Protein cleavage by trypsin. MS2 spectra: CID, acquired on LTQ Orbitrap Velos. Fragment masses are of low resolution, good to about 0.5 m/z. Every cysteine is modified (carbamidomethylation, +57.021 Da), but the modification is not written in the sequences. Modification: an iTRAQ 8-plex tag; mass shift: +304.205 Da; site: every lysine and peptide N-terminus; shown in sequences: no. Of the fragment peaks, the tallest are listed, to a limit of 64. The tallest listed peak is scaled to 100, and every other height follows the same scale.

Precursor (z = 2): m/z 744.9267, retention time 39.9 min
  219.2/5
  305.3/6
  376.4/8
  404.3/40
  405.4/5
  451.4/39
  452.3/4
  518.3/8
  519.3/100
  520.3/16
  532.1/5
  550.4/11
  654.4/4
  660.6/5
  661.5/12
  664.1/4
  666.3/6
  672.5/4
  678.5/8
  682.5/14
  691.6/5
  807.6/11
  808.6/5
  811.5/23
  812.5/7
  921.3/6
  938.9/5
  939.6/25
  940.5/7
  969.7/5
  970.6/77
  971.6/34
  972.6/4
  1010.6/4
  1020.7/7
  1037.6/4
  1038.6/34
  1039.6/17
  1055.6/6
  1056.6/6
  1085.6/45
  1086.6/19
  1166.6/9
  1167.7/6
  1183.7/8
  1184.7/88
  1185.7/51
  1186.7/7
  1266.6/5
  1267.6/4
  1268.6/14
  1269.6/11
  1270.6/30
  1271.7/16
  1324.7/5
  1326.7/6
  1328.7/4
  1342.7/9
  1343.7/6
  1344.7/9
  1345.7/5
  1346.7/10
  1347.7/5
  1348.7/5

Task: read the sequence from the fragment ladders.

Precursor m/z = 744.9267, charge = 2+, neutral mass = 1487.839 Da.

y ions in order from the C-terminus, measured from water plus a proton (19.018):
y1 451.4: +432.4 = K(+304.21)
y2 550.4: +99.0 = V
y3 678.5: +128.1 = Q
y4 807.6: +129.1 = E
y5 970.6: +163.0 = Y
y6 1085.6: +115.0 = D
From the last y ion to the whole peptide (MH+): 403.2 = V with the terminal +304.21

b series (read from the N-terminus; start 1.007, a proton):
b1 404.3: +403.3 = V with the terminal +304.21
b2 519.3: +115.0 = D
b3 682.5: +163.2 = Y
b4 811.5: +129.0 = E
b5 939.6: +128.1 = Q
b6 1038.6: +99.0 = V
Subtract the last b ion from the whole peptide (MH+, less water): 432.2 = K(+304.21)

The spectrum matches VDYEQVK, whose calculated mass is 1487.845 Da.

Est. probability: 99%
Interpreted peaks: 519.3 b2; 970.6 y5; 1085.6 y6; 404.3 b1; 451.4 y1; 1038.6 b6; 971.6 y5 13C; 939.6 b5; 811.5 b4; 1086.6 y6 13C; 1039.6 b6 13C; 520.3 b2 13C; 682.5 b3; 661.5 y3-NH3; 807.6 y4; 550.4 y2; 376.4 a1; 678.5 y3; 940.5 b5 13C; 812.5 b4 13C; 1020.7 b6-H2O; 405.4 b1 13C; 660.6 y3-H2O; 808.6 y4 13C; 452.3 y1 13C; 1010.6 a6; 654.4 a3